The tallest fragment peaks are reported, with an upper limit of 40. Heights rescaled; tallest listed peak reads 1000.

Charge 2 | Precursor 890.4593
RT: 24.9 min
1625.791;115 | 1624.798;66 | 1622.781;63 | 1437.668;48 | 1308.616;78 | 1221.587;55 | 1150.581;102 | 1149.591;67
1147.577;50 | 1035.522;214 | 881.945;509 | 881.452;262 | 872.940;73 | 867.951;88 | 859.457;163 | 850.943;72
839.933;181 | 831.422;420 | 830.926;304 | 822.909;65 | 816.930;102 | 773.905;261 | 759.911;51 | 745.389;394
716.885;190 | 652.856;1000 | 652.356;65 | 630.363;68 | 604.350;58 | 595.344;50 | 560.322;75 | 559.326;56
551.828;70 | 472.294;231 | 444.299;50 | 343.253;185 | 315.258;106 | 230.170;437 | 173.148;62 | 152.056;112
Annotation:
230.170 → whole tag
315.258 → a1
343.253 → b1
444.299 → a2
472.294 → b2
551.828 → b6++
559.326 → b3
560.322 → int. DK(tmt)S
595.344 → b7++
630.363 → b4
652.856 → b8++
716.885 → b9++
745.389 → b5
773.905 → b10++
830.926 → b11++
831.422 → b11++ isotope
881.452 → p-H2O++
881.945 → p-NH3++
1035.522 → y7
1221.587 → y9
1308.616 → y10
1437.668 → y11
Shortlist: {"(tmt)-LESADK(tmt)SDQNNT": "99%"}
Intensity explained: 76%
Bonds covered: 11 of 11
Source protein: THUMP domain-containing protein 1 (THUMPD1, Q9NXG2)
Position in protein: 289-300
Species: Homo sapiens
Observed mass: 1778.904 Da
Specificity: one end was not made by the enzyme

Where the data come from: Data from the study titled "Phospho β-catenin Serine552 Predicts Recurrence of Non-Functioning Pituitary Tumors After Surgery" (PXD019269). The sample was taken from Homo sapiens. Sample conditions: material: pituitary tumour tissue; clinical group: non-functioning pituitary tumour; extract: TiO2 phosphopeptide enrichment; tmt channels: non-invasive/non-recurrent (126), invasive (127, 129), recurrent (130); fraction: bRPLC fraction 4. Digestion: trypsin. Setup: LTQ Orbitrap, HCD.